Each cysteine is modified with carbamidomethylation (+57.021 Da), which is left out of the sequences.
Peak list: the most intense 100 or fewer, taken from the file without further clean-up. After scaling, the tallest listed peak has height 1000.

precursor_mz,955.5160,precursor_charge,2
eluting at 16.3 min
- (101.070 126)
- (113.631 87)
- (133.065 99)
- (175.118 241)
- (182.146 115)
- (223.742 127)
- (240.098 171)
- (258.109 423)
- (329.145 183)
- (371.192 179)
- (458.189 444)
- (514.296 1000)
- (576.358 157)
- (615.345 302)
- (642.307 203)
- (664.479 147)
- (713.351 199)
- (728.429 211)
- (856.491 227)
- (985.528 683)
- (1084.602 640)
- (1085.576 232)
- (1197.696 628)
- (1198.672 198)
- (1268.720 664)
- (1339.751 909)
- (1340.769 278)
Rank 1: AEQEIAALVEQLTPIER
ID confidence: 99%
PTMs: none
Molecular formula: C83H140N22O29
Calculated monoisotopic mass: 1909.0157 Da
Explained intensity: 84%
Fragment ions:
ion	m/z
y1	175.118
y4	514.296
y5	615.345
y6	728.429
y7	856.491
y8	985.528
y9	1084.602
y10	1197.696
y11	1268.720
y12	1339.751
b3	329.145
b4	458.189
b6	642.307
b7	713.351
int EQ-H2O	240.098
int EQ	258.109
int QEI	371.192
immonium Q	101.070

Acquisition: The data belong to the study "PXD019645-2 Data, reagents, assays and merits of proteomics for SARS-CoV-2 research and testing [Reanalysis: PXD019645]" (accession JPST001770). enzyme=trypsin. Measurements were performed with Orbitrap Fusion Lumos as the instrument.